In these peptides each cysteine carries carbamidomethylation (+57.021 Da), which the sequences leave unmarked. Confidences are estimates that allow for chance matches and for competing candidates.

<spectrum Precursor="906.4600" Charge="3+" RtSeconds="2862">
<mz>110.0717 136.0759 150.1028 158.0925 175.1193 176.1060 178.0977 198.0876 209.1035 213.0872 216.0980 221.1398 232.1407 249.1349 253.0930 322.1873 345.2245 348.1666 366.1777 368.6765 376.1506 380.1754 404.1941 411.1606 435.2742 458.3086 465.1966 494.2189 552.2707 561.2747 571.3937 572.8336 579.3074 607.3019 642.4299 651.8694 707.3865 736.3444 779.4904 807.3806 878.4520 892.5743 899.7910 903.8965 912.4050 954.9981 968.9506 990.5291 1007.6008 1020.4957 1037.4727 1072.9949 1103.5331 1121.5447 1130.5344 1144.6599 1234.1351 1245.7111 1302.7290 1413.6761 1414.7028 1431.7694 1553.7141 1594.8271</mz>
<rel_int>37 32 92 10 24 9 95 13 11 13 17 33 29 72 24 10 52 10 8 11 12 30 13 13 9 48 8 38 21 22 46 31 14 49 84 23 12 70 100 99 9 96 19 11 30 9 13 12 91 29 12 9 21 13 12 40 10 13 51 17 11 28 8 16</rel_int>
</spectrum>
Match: [+42.0106]-HAMNLEAVNTYEGTHDIHALILGR [90%]
Mods: acetylation on the N-terminus | Molecular formula: C118H185N35O37S | Precursor mass error: +7.0 ppm | Protein match: Glutaryl-CoA dehydrogenase, mitochondrial (GCDH, Q92947) | Protein's organism: Homo sapiens | Observed mass: 2716.358 Da | Order not fixed by the main ion series: H1-A2, M3-E6, V8-T10
Ions assigned: Imm-H at 110.0717, Imm-Y at 136.0759, y1-17 at 158.0925, y1 at 175.1193, internal NT-18 at 198.0876, internal HA at 209.1035, internal NT at 216.0980, y2 at 232.1407, internal HD at 253.0930, internal IHA at 322.1873, y3 at 345.2245, internal HDI at 366.1777, internal GTHD at 411.1606, internal IHAL at 435.2742, y4 at 458.3086, y5 at 571.3937, y10^2 at 572.8336, y6 at 642.4299, y12^2 at 651.8694, y13-18^2 at 707.3865, y7 at 779.4904, y8 at 892.5743, y17^2 at 954.9981, y18^2 at 990.5291, y9 at 1007.6008, b20^2 at 1130.5344, y10 at 1144.6599, y22^2 at 1234.1351, y11 at 1245.7111, y12 at 1302.7290, y13 at 1431.7694, y14 at 1594.8271

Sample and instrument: Sample: Homo sapiens. Digestion enzyme: trypsin. MS/MS fragmentation: HCD.